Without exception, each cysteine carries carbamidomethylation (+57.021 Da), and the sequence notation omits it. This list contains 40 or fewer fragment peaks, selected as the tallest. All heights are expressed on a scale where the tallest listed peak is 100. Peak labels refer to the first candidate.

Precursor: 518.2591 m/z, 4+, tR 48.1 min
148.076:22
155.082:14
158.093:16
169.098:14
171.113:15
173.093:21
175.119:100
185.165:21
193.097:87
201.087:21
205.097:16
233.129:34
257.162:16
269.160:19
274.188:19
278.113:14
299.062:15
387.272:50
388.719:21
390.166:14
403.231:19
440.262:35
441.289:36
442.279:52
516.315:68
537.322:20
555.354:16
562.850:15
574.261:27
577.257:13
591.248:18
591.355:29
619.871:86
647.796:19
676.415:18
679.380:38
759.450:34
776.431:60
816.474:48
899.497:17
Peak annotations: 175.119 -> y1; 274.188 -> y2; 387.272 -> y3; 516.315 -> y4; 679.380 -> y5; 776.431 -> y6; 388.719 -> y6(2+); 171.113 -> b2; 574.261 -> b9(2+); 647.796 -> b10(2+); 158.093 -> y1-17; 257.162 -> y2-17; 390.166 -> PYE internal
Putative peptide: IGDFYERHEFPYEIVR
Confidence: secure
Close rivals: -
Chemical formula: C97H136N24O27 | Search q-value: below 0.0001 | Organism: Streptomyces peucetius | Order taken from the database: I1-G2, D3-E9

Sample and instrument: This one is from Streptomyces peucetius subsp. caesius. Protein digestion was performed with trypsin. Instrument used: Q Exactive HF. Fragmentation used: HCD.